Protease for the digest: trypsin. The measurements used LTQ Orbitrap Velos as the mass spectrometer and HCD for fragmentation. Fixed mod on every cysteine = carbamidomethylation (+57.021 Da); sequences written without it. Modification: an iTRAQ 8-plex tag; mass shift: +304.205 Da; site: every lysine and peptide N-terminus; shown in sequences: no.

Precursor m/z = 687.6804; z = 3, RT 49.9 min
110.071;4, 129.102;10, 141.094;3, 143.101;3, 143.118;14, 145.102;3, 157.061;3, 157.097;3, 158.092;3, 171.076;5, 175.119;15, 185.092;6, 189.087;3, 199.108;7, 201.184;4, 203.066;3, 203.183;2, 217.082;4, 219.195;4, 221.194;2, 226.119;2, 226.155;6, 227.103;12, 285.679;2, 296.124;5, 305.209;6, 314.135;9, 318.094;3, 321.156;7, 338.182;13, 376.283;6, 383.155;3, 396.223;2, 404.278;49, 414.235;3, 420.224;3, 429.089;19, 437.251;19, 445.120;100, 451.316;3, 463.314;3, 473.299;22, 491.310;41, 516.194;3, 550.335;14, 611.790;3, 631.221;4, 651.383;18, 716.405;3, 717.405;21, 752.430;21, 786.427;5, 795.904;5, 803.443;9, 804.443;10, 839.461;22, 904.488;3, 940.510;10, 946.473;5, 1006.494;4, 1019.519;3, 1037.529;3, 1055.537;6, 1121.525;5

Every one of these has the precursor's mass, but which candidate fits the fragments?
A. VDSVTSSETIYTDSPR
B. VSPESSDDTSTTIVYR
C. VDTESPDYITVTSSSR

VSPESSDDTSTTIVYR, labeled B. Matched ions (b and y): 2 for A, 15 for B and 2 for C.

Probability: 99%
Fragment matches: int SP-CO at 157.097, y1-NH3 at 158.092, int TS-H2O at 171.076, y1 at 175.119, int SP at 185.092, int TS at 189.087, int PE-CO at 199.108, int SD at 203.066, int ES at 217.082, int PE at 227.103, int SPE-H2O at 296.124, cleaved tag at 305.209, int SPE at 314.135, int SDD at 318.094, y2-NH3 at 321.156, y2 at 338.182, a1 at 376.283, b1 at 404.278, y3 at 437.251, a2 at 463.314, b2-H2O at 473.299, b2 at 491.310, int PESSD at 516.194, y4 at 550.335, int PESSDD at 631.221, y5 at 651.383, b4 at 717.405, y6 at 752.430, b5-H2O at 786.427, b5 at 804.443, y7 at 839.461, y8 at 940.510, b7 at 1006.494, y9-H2O at 1037.529, y9 at 1055.537, b8 at 1121.525